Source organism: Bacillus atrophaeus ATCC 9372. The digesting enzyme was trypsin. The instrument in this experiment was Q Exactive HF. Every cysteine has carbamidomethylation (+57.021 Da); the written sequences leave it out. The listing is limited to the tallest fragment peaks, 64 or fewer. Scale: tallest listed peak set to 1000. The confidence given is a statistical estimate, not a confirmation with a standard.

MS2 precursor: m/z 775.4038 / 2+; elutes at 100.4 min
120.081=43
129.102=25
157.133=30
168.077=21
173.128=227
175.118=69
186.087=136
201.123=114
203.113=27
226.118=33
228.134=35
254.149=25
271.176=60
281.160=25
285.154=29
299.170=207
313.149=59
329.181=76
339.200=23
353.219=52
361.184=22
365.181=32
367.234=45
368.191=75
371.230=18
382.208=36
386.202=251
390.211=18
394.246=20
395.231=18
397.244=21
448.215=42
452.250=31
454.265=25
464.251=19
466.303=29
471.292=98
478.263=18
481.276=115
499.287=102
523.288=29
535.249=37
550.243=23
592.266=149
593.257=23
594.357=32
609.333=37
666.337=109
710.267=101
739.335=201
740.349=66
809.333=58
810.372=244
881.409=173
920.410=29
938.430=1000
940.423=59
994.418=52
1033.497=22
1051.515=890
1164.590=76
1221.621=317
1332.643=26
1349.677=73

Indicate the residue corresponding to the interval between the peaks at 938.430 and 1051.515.
Delta = 113.085; match: leucine or isoleucine (L/I) (residue mass 113.084).

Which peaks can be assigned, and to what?
120.081 (F immonium), 173.128 (a2), 175.118 (y1), 186.087 (internal QG), 201.123 (b2), 228.134 (internal VQ), 285.154 (internal VQG), 299.170 (internal QGI), 329.181 (b3), 361.184 (y3), 368.191 (b4-H2O), 386.202 (b4), 448.215 (y4), 471.292 (a5), 481.276 (b5-H2O), 499.287 (b5), 535.249 (y5), 592.266 (y6), 594.357 (b6-H2O), 666.337 (y14-H2O++), 739.335 (y7), 810.372 (y8), 881.409 (y9), 938.430 (y10), 1033.497 (y11-H2O), 1051.515 (y11), 1164.590 (y12), 1221.621 (y13), 1332.643 (y14-NH3), 1349.677 (y14)

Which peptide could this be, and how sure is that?
TVQGIIGAAFGSSGER [0.99]

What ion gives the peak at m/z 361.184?
m/z 361.184 represents y3, namely the last 3 residues (GER), charge 1+.

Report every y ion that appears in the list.
y1, y3, y4, y5, y6, y7, y8, y9, y10, y11, y12, y13 and y14.

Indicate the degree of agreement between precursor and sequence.
That is an error of +2.2 ppm, since the calculated m/z is 775.4021.